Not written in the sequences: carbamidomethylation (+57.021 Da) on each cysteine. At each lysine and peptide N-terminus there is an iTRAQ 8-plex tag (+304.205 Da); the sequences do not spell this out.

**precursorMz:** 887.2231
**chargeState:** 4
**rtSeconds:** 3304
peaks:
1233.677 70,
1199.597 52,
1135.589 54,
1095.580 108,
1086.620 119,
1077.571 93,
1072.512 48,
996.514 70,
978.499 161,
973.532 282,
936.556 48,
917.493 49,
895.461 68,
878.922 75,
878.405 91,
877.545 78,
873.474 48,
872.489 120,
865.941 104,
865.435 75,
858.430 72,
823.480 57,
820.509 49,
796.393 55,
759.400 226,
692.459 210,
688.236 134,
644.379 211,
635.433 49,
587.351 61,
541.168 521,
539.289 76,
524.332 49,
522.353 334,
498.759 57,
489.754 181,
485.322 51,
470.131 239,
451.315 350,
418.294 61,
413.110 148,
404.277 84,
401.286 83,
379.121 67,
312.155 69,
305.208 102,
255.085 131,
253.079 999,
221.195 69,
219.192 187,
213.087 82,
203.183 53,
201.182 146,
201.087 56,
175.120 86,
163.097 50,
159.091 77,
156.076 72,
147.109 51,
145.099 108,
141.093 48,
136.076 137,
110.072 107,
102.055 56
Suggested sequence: unidentified

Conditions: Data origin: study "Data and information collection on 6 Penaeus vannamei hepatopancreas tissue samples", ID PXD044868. The biological material was derived from Penaeus vannamei. The sample: material: hepatopancreas; treatment: white spot syndrome virus infection; time: 12 h post infection. The proteins underwent trypsin digestion. The instrument in this experiment was Q Exactive HF.